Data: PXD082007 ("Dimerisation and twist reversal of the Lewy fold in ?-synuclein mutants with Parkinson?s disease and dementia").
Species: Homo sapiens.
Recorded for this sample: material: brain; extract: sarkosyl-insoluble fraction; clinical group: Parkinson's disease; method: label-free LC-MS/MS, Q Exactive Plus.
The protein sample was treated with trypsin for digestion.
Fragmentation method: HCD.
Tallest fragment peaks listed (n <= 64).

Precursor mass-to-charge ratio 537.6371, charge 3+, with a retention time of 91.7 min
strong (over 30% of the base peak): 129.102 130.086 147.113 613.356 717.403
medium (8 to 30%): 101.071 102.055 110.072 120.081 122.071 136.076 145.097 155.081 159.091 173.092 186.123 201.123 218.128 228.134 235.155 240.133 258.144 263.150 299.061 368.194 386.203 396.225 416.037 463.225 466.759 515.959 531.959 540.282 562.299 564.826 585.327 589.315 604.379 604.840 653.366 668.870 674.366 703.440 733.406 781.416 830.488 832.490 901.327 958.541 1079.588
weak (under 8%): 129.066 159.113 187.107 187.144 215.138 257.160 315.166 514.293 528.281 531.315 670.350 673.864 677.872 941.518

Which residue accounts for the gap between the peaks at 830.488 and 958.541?
The difference is 128.053, which corresponds to glutamine (Q), residue mass 128.059.

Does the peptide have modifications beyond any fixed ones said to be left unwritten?
No modifications to list.

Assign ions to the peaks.
ion	m/z
y1 +K	147.113
y4 +RVE	531.315
y5 +W	717.403
y6 +I	830.488
y7 +Q	958.541
y9^2 +GL	564.826
y10^2 +P	613.356
y11^2 +E	677.872
b2 +AG	129.066
b3 +K	257.160
b4 +E	386.203
b6 +PG	540.282
b7 +L	653.366
b8 +Q	781.416
y1-18	129.102
y1-17	130.086
y2-18	258.144
y4-17	514.293
y7-17	941.518
y10-17^2	604.840
y11-18^2	668.870
y12-17^2	733.406
b3-17	240.133
b3-18^2	120.081
b4-18	368.194
a2	101.071
precursor-17^3	531.959
int PG	155.081
int GK	186.123
int GKE	315.166
int PGLQ	396.225
Imm-E	102.055
Imm-W	159.091

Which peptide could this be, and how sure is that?
AGKEPGLQIWRVEK
ID confidence: confident, 99%
Lower-ranked matches: n/a

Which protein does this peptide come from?
Gelsolin (GSN, P06396), residues 62 to 75 (shared; other genes: 1).